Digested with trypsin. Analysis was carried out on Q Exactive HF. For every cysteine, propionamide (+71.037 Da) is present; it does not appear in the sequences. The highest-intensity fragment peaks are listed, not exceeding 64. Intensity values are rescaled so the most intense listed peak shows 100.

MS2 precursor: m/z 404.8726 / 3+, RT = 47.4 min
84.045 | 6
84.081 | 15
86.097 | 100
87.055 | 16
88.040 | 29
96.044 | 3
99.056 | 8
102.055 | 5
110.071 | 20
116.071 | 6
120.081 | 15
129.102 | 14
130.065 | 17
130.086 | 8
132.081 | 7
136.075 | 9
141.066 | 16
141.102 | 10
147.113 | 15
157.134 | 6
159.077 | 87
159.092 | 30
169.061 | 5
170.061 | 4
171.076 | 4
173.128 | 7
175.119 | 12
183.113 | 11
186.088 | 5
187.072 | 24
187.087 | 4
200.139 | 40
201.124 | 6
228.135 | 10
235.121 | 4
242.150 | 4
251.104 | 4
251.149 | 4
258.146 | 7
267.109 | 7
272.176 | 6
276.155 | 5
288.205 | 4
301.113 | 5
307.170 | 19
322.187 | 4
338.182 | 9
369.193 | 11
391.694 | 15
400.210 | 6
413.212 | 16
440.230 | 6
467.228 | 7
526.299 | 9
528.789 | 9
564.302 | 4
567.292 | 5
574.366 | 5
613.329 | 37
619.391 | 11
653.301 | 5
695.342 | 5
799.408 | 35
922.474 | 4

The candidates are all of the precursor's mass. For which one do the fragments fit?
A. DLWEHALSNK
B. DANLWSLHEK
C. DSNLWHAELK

Candidate B. Matched b and y ions by option: 1 for A, 10 for B and 1 for C.

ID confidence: 99%
Labelled peaks:
84.045  immonium E-H2O
84.081  immonium K-NH3
86.097  immonium L/I
87.055  immonium N
88.040  a1
102.055  immonium E
110.071  immonium H
129.102  y1-H2O
130.086  y1-NH3
147.113  y1
159.077  a2
159.092  immonium W
169.061  b2-H2O
173.128  internal-SL-CO
183.113  internal-SL-H2O
186.088  internal-AN
187.072  b2
200.139  internal-NL-CO
201.124  internal-SL
228.135  internal-NL
251.149  internal-LH
258.146  y2-H2O
267.109  internal-HE
276.155  y2
301.113  b3
307.170  y5^2
338.182  internal-SLH
391.694  y6-NH3^2
400.210  y6^2
413.212  y3
467.228  internal-SLHE
526.299  y4
613.329  y5
799.408  y6